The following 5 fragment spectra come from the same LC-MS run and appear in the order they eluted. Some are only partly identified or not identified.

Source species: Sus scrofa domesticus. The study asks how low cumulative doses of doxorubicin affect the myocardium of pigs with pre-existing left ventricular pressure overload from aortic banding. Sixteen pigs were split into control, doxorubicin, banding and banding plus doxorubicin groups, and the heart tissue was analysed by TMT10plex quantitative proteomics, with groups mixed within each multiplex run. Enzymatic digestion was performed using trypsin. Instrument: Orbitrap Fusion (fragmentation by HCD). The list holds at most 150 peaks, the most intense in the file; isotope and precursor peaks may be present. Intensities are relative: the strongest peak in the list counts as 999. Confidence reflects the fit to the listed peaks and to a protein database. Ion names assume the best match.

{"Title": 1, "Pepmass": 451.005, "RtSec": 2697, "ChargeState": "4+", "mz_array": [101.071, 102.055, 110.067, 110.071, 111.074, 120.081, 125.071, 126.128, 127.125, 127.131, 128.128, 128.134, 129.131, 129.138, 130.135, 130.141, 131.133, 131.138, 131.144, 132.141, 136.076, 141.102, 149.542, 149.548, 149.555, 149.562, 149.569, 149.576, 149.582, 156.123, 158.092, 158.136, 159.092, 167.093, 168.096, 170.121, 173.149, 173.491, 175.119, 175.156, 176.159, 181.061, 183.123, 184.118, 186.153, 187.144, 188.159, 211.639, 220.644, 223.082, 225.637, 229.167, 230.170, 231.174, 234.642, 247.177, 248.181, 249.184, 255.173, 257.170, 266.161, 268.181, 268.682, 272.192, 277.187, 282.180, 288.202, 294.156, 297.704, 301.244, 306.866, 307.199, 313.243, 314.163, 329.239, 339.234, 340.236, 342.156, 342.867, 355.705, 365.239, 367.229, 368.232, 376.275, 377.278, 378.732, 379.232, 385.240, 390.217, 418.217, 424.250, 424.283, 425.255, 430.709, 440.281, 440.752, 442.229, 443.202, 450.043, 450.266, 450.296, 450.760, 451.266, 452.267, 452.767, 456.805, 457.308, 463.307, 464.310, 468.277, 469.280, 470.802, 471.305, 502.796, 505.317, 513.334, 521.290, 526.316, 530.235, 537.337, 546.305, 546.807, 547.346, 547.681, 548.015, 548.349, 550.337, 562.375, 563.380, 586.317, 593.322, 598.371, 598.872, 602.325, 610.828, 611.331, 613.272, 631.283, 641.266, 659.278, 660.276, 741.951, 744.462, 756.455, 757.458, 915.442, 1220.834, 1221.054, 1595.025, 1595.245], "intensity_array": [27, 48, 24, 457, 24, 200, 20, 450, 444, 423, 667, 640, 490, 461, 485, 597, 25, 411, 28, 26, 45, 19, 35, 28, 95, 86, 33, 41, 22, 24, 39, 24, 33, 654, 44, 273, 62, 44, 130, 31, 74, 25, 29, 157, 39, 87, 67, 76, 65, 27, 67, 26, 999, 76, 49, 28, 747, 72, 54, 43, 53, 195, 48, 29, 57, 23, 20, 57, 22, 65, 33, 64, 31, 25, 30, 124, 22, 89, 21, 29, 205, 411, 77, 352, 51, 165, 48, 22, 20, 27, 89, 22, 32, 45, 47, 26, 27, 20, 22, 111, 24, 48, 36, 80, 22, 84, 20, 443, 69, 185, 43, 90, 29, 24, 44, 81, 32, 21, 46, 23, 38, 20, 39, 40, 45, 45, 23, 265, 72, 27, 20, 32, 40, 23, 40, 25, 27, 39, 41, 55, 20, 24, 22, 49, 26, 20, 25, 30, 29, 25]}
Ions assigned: {"376.275": "y1", "463.307": "y2", "562.375": "y3", "756.455": "y4", "378.732": "y4^2", "546.305": "y7^2", "610.828": "y8^2", "367.229": "b1", "184.118": "b1^2", "468.277": "b2", "234.642": "b2^2", "355.705": "b4^2", "225.637": "b2-H2O^2", "282.180": "b3-H2O^2", "390.217": "b5-H2O^2", "339.234": "a1", "440.281": "a2", "443.202": "TFH[+57.0215] internal", "530.235": "STFH[+57.0215] internal", "102.055": "imm E", "110.071": "imm H", "120.081": "imm F", "230.170": "tag ion", "126.128": "reporter", "127.125": "reporter", "127.131": "reporter", "128.128": "reporter", "128.134": "reporter", "129.131": "reporter", "129.138": "reporter", "130.135": "reporter", "130.141": "reporter", "131.133": "reporter", "131.138": "reporter", "131.144": "reporter", "111.074": "imm H 13C", "132.141": "reporter 13C", "231.174": "tag ion 13C", "340.236": "a1 13C", "368.232": "b1 13C", "377.278": "y1 13C", "379.232": "y4^2 13C", "464.310": "y2 13C", "469.280": "b2 13C", "546.807": "y7^2 13C", "563.380": "y3 13C", "611.331": "y8^2 13C", "757.458": "y4 13C"}
Interpretation: [+229.1629]-HTIESTFH[+57.0215]VSK[+229.1629]
How sure: fairly confident
Mods: a TMT 6/10/11-plex tag on the N-terminus, carbamidomethylation on H8 and a TMT 6/10/11-plex tag on K11 | Precursor neutral mass: 1799.991 Da

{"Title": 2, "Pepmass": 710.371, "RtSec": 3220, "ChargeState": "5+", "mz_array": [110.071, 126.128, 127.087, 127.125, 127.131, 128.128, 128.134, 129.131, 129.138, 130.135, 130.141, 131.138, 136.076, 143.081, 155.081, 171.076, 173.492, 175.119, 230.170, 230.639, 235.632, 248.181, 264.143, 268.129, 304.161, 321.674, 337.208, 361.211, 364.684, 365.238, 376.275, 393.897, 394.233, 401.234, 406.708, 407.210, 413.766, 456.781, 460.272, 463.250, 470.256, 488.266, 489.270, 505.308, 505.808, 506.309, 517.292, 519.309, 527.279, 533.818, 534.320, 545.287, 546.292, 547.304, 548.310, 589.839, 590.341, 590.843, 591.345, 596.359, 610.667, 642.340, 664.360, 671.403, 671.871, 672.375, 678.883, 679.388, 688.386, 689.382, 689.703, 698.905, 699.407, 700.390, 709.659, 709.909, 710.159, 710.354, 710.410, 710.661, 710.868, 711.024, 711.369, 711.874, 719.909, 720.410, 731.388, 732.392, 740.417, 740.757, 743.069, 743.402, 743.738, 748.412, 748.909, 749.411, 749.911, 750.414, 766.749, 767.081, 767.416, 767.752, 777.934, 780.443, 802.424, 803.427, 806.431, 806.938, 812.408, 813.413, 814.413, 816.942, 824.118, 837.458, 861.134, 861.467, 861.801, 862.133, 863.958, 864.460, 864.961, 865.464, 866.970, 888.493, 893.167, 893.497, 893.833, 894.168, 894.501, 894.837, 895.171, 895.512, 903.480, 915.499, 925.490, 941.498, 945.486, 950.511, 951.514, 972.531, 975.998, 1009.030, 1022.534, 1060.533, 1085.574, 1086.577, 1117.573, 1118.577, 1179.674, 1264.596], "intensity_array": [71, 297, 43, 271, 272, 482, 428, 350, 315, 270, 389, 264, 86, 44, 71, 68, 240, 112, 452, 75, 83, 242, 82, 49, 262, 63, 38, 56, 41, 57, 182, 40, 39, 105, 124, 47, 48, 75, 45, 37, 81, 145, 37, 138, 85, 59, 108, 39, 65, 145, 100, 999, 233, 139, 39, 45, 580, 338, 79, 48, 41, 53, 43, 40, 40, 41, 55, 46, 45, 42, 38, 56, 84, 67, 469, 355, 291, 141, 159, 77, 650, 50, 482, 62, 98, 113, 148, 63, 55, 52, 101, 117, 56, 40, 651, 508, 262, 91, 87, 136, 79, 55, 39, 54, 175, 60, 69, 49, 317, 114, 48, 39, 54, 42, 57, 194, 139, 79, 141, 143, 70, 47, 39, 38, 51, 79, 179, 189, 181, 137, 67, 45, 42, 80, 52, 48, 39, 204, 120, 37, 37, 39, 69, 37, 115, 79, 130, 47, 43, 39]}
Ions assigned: no ion series assigned
Interpretation: unknown
Precursor neutral mass: 3546.819 Da

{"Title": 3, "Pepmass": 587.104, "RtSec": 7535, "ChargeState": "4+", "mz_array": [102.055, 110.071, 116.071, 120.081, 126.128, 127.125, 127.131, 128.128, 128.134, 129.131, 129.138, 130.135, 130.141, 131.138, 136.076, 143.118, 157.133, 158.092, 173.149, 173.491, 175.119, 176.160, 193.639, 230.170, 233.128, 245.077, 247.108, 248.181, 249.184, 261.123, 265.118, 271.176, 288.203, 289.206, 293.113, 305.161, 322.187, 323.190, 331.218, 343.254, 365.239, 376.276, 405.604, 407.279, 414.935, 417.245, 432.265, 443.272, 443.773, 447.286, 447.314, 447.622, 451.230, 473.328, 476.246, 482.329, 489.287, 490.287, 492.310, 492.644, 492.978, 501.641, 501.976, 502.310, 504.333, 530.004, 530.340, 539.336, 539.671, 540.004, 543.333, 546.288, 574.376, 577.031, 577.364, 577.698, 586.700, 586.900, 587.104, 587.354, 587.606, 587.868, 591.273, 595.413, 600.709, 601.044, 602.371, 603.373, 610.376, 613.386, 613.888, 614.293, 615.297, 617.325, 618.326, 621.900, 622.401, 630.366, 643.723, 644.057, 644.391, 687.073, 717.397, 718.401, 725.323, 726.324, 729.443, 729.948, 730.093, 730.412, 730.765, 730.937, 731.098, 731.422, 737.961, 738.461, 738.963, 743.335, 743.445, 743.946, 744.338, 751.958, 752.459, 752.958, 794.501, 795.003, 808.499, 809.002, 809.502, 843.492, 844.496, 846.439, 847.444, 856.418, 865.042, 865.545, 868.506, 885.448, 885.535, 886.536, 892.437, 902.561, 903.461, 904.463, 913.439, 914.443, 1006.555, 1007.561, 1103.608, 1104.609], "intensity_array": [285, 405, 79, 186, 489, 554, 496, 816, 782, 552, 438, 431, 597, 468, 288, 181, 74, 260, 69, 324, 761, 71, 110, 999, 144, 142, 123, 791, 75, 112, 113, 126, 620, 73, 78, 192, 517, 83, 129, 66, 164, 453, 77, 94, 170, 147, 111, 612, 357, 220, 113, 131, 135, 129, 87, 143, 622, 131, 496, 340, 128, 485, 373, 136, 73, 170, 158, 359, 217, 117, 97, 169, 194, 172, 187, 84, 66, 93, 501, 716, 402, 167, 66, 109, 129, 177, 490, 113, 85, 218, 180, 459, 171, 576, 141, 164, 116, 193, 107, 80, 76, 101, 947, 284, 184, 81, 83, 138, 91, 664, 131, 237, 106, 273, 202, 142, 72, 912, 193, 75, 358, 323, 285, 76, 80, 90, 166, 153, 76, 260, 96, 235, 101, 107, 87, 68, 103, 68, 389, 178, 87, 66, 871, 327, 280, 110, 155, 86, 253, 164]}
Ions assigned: {"175.119": "y1", "288.203": "y2", "417.245": "y3", "546.288": "y4", "617.325": "y5", "730.412": "y6", "843.492": "y7", "1006.555": "y8", "1103.608": "y9", "730.937": "y10^2", "193.639": "b1^2", "885.535": "b6", "443.272": "b6^2", "621.900": "b7^2", "414.935": "b7^3", "447.286": "b8^3", "751.958": "b9^2", "501.641": "b9^3", "808.499": "b10^2", "539.336": "b10^3", "865.042": "b11^2", "577.031": "b11^3", "600.709": "b12^3", "643.723": "b13^3", "158.092": "y1-NH3", "271.176": "y2-NH3", "482.329": "b2-NH3", "595.413": "b3-NH3", "868.506": "b6-NH3", "613.386": "b7-NH3^2", "743.445": "b9-NH3^2", "587.104": "precursor^4", "102.055": "imm E", "136.076": "imm Y", "230.170": "tag ion", "126.128": "reporter", "127.125": "reporter", "127.131": "reporter", "128.128": "reporter", "128.134": "reporter", "129.131": "reporter", "129.138": "reporter", "130.135": "reporter", "130.141": "reporter", "131.138": "reporter", "289.206": "y2 13C", "443.773": "b6^2 13C", "447.622": "b8^3 13C", "501.976": "b9^3 13C", "502.310": "b9^3 13C2", "539.671": "b10^3 13C", "540.004": "b10^3 13C2", "577.364": "b11^3 13C", "577.698": "b11^3 13C2", "587.354": "precursor^4 13C", "587.606": "precursor^4 13C2", "601.044": "b12^3 13C", "613.888": "b7-NH3^2 13C", "618.326": "y5 13C", "622.401": "b7^2 13C", "644.057": "b13^3 13C", "644.391": "b13^3 13C2", "743.946": "b9-NH3^2 13C", "752.459": "b9^2 13C", "752.958": "b9^2 13C2", "809.002": "b10^2 13C", "809.502": "b10^2 13C2", "844.496": "y7 13C", "865.545": "b11^2 13C", "886.536": "b6 13C", "1007.561": "y8 13C", "1104.609": "y9 13C"}
Interpretation: [+229.1629]-RILASDK[+229.1629]PYILAEELR
How sure: confident
Mods: a TMT 6/10/11-plex tag on the N-terminus and a TMT 6/10/11-plex tag on K7 | Species: Sus scrofa | Precursor neutral mass: 2344.387 Da | Specificity: one end was not made by the enzyme

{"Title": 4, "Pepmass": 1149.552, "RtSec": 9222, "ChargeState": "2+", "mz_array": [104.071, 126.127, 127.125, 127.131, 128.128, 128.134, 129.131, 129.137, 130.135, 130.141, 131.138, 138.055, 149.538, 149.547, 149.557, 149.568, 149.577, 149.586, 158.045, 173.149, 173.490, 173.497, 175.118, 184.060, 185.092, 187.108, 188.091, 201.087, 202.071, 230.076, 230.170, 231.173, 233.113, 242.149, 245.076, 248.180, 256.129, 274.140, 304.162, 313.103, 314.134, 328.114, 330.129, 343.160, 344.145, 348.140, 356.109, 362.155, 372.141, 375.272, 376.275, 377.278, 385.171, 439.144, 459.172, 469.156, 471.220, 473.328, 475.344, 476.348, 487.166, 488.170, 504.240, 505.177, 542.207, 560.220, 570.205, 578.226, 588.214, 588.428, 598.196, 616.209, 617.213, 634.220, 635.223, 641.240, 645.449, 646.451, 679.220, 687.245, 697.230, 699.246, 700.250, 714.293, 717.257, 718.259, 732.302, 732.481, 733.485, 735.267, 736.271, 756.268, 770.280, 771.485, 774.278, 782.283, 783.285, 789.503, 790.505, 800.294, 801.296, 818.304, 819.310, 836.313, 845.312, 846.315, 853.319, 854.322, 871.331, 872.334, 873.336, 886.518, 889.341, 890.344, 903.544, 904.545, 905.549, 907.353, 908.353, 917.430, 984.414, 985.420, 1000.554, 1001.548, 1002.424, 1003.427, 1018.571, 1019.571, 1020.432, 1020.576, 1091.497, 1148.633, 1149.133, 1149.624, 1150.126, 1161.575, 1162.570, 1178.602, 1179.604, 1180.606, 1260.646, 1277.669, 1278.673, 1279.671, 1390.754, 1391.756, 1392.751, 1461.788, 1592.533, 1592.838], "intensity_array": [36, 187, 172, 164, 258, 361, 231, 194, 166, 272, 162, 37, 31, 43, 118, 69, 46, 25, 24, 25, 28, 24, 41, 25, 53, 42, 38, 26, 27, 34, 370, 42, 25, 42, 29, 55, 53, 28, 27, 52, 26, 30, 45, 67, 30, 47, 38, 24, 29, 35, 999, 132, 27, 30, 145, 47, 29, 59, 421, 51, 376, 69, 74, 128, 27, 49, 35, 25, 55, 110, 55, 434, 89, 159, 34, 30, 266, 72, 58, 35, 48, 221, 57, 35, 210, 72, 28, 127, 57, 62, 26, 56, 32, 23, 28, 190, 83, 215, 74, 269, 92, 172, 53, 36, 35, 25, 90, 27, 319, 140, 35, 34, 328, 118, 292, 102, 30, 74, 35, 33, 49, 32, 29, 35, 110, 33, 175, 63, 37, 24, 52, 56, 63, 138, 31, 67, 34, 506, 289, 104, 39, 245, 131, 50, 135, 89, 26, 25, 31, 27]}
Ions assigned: no ion series assigned
Interpretation: unassigned
Precursor neutral mass: 2297.089 Da

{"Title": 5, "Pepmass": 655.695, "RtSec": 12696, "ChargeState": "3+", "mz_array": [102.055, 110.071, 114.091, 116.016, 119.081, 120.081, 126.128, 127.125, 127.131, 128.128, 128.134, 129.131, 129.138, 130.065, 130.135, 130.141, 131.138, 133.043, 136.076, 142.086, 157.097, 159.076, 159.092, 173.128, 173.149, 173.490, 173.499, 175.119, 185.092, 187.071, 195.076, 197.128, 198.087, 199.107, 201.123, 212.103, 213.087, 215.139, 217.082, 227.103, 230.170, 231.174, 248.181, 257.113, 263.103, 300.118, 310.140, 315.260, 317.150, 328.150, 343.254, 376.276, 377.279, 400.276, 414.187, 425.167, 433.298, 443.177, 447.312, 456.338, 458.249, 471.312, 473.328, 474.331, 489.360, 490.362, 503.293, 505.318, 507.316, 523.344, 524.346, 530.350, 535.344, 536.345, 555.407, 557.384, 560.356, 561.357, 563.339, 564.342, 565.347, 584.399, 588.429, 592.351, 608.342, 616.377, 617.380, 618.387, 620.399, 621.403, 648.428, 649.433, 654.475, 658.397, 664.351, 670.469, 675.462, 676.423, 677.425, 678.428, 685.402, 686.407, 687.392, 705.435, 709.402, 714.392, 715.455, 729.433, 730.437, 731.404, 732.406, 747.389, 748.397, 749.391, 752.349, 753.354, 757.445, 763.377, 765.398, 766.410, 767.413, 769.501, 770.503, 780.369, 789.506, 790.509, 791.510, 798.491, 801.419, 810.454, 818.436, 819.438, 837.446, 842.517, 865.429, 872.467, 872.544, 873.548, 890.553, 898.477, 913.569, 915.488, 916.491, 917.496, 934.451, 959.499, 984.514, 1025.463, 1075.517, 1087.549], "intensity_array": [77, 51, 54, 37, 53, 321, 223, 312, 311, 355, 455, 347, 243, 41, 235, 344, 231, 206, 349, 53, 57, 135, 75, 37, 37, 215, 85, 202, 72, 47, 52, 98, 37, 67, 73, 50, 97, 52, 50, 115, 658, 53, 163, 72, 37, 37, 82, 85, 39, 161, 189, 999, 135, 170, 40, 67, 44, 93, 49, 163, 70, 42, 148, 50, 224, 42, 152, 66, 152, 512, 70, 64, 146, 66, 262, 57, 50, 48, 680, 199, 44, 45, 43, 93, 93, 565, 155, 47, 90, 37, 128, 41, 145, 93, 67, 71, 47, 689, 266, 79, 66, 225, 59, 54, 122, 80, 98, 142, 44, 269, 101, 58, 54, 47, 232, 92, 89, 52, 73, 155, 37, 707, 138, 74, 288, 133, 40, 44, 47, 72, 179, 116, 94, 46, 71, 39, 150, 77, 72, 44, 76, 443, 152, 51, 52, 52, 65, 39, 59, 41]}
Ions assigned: {"175.119": "y1", "503.293": "y5", "616.377": "y6", "731.404": "y7", "818.436": "y8", "915.488": "y9", "458.249": "y9^2", "1075.517": "y10", "343.254": "b1", "400.276": "b2", "563.339": "b3", "676.423": "b4", "789.506": "b5", "890.553": "b6", "872.544": "b6-H2O", "315.260": "a1", "535.344": "a3", "648.428": "a4", "300.118": "PSN[+0.9840] internal", "133.043": "imm C(cam)", "136.076": "imm Y", "230.170": "tag ion", "126.128": "reporter", "127.125": "reporter", "127.131": "reporter", "128.128": "reporter", "128.134": "reporter", "129.131": "reporter", "129.138": "reporter", "130.135": "reporter", "130.141": "reporter", "131.138": "reporter", "231.174": "tag ion 13C", "536.345": "a3 13C", "564.342": "b3 13C", "565.347": "b3 13C2", "617.380": "y6 13C", "618.387": "y6 13C2", "649.433": "a4 13C", "677.425": "b4 13C", "678.428": "b4 13C2", "732.406": "y7 13C", "790.509": "b5 13C", "791.510": "b5 13C2", "819.438": "y8 13C", "873.548": "b6-H2O 13C", "916.491": "y9 13C", "917.496": "y9 13C2"}
Interpretation: [+229.1629]-LGYILTC[+57.0215]PSN[+0.9840]LGTGLR
How sure: confident
Mods: a TMT 6/10/11-plex tag on the N-terminus, carbamidomethylation on C7 and deamidation on N10 | Precursor neutral mass: 1964.063 Da